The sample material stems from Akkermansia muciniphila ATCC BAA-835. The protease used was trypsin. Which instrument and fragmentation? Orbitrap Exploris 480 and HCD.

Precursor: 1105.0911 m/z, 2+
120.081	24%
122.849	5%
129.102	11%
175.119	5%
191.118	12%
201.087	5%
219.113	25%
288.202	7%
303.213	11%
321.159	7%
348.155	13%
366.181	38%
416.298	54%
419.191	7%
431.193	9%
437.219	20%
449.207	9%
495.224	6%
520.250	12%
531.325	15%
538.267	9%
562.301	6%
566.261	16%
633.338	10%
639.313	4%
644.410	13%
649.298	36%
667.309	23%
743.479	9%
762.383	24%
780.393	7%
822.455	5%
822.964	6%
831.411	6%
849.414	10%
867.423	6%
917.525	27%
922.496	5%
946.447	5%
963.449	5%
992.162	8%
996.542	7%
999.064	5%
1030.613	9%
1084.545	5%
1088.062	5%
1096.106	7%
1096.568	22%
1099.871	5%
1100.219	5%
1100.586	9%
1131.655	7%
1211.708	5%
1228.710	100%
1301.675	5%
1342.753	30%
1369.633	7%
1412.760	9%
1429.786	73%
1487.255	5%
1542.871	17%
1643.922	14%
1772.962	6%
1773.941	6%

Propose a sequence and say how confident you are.
AFFAETISNPTLC(+71.04)VLDIRK (90%)

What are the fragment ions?
1228.710 is y10, 1429.786 is y12, 416.298 is y3, 366.181 is b3, 649.298 is b6-H2O, 1342.753 is y11, 917.525 is y7, 219.113 is b2, 762.383 is b7-H2O, 120.081 is immonium F, 667.309 is b6, 1096.568 is parent-NH3++, 437.219 is b4, 1542.871 is y13, 566.261 is b5, 531.325 is y4, 1643.922 is y14, 644.410 is y5, 348.155 is int FAE, 191.118 is a2, 129.102 is y1-H2O, 303.213 is y2, 849.414 is b8-H2O, 538.267 is a5, 743.479 is y6, 1412.760 is y12-NH3, 1030.613 is y8, 449.207 is int FAET, 780.393 is b7, 1131.655 is y9, 822.964 is y14++ isotope, 495.224 is int FFAE, 1772.962 is y15, 867.423 is b8, 822.455 is y14++, 201.087 is int AE, 922.496 is y16++, 963.449 is b9-H2O, 639.313 is a6

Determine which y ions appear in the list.
y2, y3, y4, y5, y6, y7, y8, y9, y10, y11, y12, y13, y14, y15 and y16.

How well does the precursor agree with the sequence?
From the calculated m/z, 1105.0879, an error of +2.9 ppm follows.

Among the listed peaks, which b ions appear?
b2, b3, b4, b5, b6, b7 and b8.